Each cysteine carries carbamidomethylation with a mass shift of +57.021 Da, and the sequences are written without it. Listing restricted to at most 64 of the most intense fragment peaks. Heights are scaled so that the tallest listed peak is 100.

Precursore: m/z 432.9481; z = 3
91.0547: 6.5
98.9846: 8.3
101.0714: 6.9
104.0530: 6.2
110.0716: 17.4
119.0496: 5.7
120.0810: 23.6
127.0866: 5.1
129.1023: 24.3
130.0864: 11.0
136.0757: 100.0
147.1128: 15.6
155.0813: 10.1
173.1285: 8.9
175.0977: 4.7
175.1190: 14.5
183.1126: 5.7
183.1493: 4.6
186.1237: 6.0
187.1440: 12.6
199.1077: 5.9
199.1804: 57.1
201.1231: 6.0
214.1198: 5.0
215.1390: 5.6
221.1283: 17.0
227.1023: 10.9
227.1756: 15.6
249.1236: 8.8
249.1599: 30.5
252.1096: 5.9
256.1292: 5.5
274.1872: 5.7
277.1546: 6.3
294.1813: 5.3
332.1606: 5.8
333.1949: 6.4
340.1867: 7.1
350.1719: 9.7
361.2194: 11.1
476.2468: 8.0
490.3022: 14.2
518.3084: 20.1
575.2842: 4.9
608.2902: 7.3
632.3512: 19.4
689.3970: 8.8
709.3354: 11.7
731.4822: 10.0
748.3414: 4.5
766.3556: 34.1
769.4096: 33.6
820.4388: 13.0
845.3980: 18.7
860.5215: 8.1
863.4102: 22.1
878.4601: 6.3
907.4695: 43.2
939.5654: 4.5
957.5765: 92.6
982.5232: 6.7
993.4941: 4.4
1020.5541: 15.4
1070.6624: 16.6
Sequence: LILPELKPVFK
Certainty: 99%
Modified residues: none; Chemical formula: C65H109N13O14; Monoisotopic mass: 1295.8217 Da; Precursor mass error: +0.6 ppm; Protein match: Protein kinase domain-containing protein (NEMVEDRAFT_v1g100135, A7S0J5); Observed mass: 1295.822 Da; Order not shown by the fragments: L6-K7, P8-V9
Fragment annotation: 120.08 immonium F | 129.10 y1-H2O | 130.09 y1-NH3 | 147.11 y1 | 199.18 a2 | 227.18 b2 | 277.15 y2-NH3 | 294.18 y2 | 340.19 int. LPE | 490.30 y4 | 731.48 y6 | 860.52 y7 | 939.57 y8-H2O | 957.58 y8 | 1070.66 y9

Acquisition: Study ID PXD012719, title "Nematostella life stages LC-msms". Sample from Nematostella vectensis. For digestion, trypsin was used. MS/MS acquired on Q Exactive. Where isotope peaks gave a fragment's charge, it was converted to its singly charged m/z.